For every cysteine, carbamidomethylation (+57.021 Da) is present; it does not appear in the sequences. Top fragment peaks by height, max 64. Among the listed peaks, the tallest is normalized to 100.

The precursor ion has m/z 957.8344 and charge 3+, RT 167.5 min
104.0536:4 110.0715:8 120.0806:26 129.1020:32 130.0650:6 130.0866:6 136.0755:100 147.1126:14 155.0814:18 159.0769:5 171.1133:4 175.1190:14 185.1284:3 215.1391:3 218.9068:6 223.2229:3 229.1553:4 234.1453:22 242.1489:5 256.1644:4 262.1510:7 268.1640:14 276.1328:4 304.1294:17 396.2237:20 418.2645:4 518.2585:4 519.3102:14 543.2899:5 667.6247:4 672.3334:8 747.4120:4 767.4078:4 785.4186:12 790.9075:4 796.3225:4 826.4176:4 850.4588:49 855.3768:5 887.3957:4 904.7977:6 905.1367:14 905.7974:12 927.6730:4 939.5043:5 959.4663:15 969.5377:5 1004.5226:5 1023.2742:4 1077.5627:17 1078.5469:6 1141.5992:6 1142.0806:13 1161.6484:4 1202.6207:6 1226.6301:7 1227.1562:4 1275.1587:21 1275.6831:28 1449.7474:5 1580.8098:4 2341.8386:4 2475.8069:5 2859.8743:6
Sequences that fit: {"ASYPGLQFEIIAMSTTGDKILDTALSK via the M+1 peak": 0.85}
Modifications: none | Calculated mass: 2869.4783 Da | Bonds covered: 14 of 26 | From protein: Porphobilinogen deaminase (HMBS, P08397) | Neutral mass: 2870.481 Da (M+1 peak)
Fragment annotation:
imm Y: 136.0755
y1-H2O: 129.1020
imm F: 120.0806
y2: 234.1453
y24++: 1275.1587
internal PGLQ: 396.2237
internal PG: 155.0814
b3-H2O: 304.1294
y20++: 1077.5627
y25+++ isotope: 905.1367
y1: 147.1126
y5: 519.3102
internal PGL: 268.1640
internal PGLQFE: 672.3334
y23++: 1226.6301
y25+++: 904.7977
b11-NH3: 1202.6207
y21++: 1141.5992
y1-NH3: 130.0866
b2: 159.0769
internal LQ: 242.1489
internal PGLQF: 543.2899
y18++: 939.5043
y14: 1449.7474
y15: 1580.8098
y15++: 790.9075
internal QF: 276.1328
y4: 418.2645
internal GL: 171.1133
y16++: 826.4176
y7: 747.4120
imm M: 104.0536
internal LQFE: 518.2585
internal IA: 185.1284

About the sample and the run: Sampled organism(s): Homo sapiens. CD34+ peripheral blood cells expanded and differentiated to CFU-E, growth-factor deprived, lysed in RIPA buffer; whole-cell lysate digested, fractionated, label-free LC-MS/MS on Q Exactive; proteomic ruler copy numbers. Sample details: strain: primary erythroid progenitor (CFU-E) cells; material: whole cell lysate; clinical group: healthy donor; treatment: unstimulated, growth factor deprived; method: label-free LC-MS/MS, Q Exactive. Peptides were produced with trypsin as the protease. Peptides were fragmented with HCD.